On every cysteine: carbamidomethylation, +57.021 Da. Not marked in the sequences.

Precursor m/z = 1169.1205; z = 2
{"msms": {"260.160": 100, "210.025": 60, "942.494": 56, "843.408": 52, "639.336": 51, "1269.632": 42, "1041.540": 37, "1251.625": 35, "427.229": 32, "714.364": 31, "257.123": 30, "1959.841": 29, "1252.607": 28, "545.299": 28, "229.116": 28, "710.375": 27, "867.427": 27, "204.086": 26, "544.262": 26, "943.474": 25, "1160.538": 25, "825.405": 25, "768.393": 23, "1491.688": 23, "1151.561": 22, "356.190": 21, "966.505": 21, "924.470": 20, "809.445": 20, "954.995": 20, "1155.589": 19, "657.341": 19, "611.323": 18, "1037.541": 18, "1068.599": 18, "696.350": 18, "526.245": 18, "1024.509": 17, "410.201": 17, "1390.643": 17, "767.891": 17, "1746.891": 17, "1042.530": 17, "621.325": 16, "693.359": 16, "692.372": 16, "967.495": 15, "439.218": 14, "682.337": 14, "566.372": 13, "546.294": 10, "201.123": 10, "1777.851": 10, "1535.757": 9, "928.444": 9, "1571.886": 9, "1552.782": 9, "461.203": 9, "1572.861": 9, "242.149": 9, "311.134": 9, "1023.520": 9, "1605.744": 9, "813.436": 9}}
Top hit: EVLDSLGEVVNNPSVVANAAVLQ
Probability correct: 99%
Lower-ranked matches: none in contention
Calculated monoisotopic mass: 2336.2224 Da
Explained intensity: 49%
Bonds covered: 10 of 22
Precursor neutral mass: 2336.226 Da
Residues the ladder does not order: E1-V2, L3-S5, P13-V15, V16-V21, L22-Q23
Fragment assignments: 201.12 -> a2 | 229.12 -> b2 | 242.15 -> y2-H2O | 257.12 -> ANA internal | 260.16 -> y2 | 356.19 -> VANA internal | 427.23 -> VVNN internal | 439.22 -> b4-H2O | 526.25 -> b5-H2O | 544.26 -> b5 | 639.34 -> b6-H2O | 657.34 -> b6 | 696.35 -> b7-H2O | 714.36 -> b7 | 825.41 -> b8-H2O | 843.41 -> b8 | 924.47 -> b9-H2O | 1023.52 -> b10-H2O | 1041.54 -> b10 | 1068.60 -> y11 | 1155.59 -> b11 | 1251.63 -> b12-H2O | 1252.61 -> b12-NH3 | 1269.63 -> b12 | 1535.76 -> b15-NH3 | 1552.78 -> b15

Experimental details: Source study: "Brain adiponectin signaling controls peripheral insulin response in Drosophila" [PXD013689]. The sample derives from Drosophila melanogaster. Anti-Myc µMACS immunoprecipitation from whole larval lysate, SDS elution, trypsin digestion, nanoLC-MS/MS on EASY-nLC 1000 with Q Exactive Plus; Mascot/Proline identification, spectral-count quantification with an edgeR negative-binomial test. Recorded for this sample: material: whole larvae lysate; extract: anti-Myc immunoprecipitation. Digestion enzyme: trypsin.